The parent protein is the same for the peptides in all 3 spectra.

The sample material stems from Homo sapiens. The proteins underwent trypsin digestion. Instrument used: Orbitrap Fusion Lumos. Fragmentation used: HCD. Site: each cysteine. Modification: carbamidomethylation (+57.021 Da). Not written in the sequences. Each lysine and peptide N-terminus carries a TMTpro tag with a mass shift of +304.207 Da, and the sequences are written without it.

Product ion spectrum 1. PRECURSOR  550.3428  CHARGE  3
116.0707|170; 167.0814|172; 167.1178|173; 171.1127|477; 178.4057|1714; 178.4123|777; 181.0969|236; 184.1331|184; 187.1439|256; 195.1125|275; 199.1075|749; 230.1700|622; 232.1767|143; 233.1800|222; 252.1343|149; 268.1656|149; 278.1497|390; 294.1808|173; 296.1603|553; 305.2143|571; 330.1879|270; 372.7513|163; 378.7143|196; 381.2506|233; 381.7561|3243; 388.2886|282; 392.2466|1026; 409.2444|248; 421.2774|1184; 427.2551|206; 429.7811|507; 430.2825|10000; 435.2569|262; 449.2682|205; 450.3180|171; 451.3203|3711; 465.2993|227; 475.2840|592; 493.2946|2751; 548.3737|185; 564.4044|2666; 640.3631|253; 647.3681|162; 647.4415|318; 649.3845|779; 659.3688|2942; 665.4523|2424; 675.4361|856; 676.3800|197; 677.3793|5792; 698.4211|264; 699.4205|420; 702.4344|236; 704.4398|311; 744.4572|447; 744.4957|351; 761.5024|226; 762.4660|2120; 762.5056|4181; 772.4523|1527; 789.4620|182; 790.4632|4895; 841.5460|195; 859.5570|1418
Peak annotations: internal PP-CO = 167.1178, internal TP-CO = 171.1127, internal TP-H2O = 181.0969, internal PP = 195.1125, internal TP = 199.1075, internal PPT-H2O = 278.1497, internal PPT = 296.1603, intact tag = 305.2143, y4-H2O++ = 372.7513, y4++ = 381.7561, b1 = 392.2466, internal LPPT = 409.2444, y5-H2O++ = 421.2774, y5++ = 430.2825, y1 = 451.3203, a2 = 465.2993, b2-H2O = 475.2840, b2 = 493.2946, y2 = 564.4044, y3-H2O = 647.4415, a4 = 649.3845, b4-H2O = 659.3688, y3 = 665.4523, b4 = 677.3793, y4-H2O = 744.4957, a5 = 762.4660, y4 = 762.5056, b5-H2O = 772.4523, b5 = 790.4632, y5-H2O = 841.5460, y5 = 859.5570
Putative IDs:
1. STPSLPPTLK - 0.99

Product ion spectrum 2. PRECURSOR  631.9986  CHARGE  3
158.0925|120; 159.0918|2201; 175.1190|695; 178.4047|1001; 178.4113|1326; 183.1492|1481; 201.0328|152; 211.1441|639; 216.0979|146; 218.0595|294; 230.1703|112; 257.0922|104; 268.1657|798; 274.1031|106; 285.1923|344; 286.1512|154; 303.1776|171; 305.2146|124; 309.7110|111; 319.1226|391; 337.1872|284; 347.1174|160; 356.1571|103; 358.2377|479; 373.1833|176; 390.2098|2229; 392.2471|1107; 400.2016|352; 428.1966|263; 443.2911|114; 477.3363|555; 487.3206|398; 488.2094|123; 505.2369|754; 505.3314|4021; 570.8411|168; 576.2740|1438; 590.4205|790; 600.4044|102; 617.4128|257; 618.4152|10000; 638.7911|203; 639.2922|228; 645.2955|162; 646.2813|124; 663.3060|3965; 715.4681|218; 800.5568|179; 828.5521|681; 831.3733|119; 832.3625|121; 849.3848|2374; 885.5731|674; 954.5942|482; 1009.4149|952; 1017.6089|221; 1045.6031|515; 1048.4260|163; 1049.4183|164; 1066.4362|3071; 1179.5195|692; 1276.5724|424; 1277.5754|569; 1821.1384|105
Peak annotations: y1-NH3 = 158.0925, Imm-W = 159.0918, y1 = 175.1190, internal LP-CO = 183.1492, internal LP = 211.1441, internal SQ = 216.0979, internal GC = 218.0595, internal PLG = 268.1657, internal SAD = 274.1031, y2-NH3 = 286.1512, y2 = 303.1776, intact tag = 305.2146, internal CW-CO = 319.1226, internal CW = 347.1174, y3-NH3 = 373.1833, y3 = 390.2098, b1 = 392.2471, internal PLGC = 428.1966, a2 = 477.3363, b2-H2O = 487.3206, y4-NH3 = 488.2094, y4 = 505.2369, b2 = 505.3314, y5 = 576.2740, a3 = 590.4205, b3-H2O = 600.4044, b3 = 618.4152, y11++ = 638.7911, y11++ iso1 = 639.2922, y6-H2O = 645.2955, y6-NH3 = 646.2813, y6 = 663.3060, b4 = 715.4681, a5 = 800.5568, b5 = 828.5521, y7-H2O = 831.3733, y7-NH3 = 832.3625, y7 = 849.3848, b6 = 885.5731, y8 = 1009.4149, a7 = 1017.6089, b7 = 1045.6031, y9-H2O = 1048.4260, y9-NH3 = 1049.4183, y9 = 1066.4362, y10 = 1179.5195, y11 = 1276.5724, y11 iso1 = 1277.5754
Putative IDs:
1. SLLPLGCWSADSQR - 0.99

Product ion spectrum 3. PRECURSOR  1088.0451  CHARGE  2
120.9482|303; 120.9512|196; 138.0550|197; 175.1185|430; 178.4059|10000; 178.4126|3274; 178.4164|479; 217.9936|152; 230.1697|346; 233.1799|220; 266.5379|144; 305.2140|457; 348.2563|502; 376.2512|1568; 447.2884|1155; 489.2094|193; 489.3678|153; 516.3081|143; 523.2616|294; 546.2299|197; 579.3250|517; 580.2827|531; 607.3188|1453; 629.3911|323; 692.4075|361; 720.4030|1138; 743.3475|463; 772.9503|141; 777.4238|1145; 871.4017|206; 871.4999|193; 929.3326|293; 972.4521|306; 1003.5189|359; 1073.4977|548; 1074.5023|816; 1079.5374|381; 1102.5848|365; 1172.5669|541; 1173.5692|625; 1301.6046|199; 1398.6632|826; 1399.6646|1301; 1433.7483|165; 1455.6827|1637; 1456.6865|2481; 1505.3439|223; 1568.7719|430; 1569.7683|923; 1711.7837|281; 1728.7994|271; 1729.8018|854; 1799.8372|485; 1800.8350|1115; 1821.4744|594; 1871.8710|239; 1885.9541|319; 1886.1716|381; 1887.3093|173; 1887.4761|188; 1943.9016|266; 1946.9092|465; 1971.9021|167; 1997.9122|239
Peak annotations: y1 = 175.1185, intact tag = 305.2140, a1 = 348.2563, b1 = 376.2512, b2 = 447.2884, y4 = 523.2616, a3 = 579.3250, y5 = 580.2827, b3 = 607.3188, a4 = 692.4075, b4 = 720.4030, y6 = 743.3475, b5 = 777.4238, y7 = 871.4017, y8 = 972.4521, b7 = 1003.5189, y9 = 1073.4977, p-NH3++ = 1079.5374, b8 = 1102.5848, y10 = 1172.5669, y10 iso1 = 1173.5692, y11 = 1301.6046, y12 = 1398.6632, y12 iso1 = 1399.6646, y13 = 1455.6827, y13 iso1 = 1456.6865, y14 = 1568.7719, y15-NH3 = 1711.7837, y15 = 1728.7994, y16 = 1799.8372
Putative IDs:
1. AACLGPEVTTQYGGQYR - 0.99

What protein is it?
Acylamino-acid-releasing enzyme (APEH, P13798).

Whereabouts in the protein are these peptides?
AACLGPEVTTQYGGQYR (28-44), SLLPLGCWSADSQR (362-375), STPSLPPTLK (425-434).

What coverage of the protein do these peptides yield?
Coverage = 41/732 residues = 6%.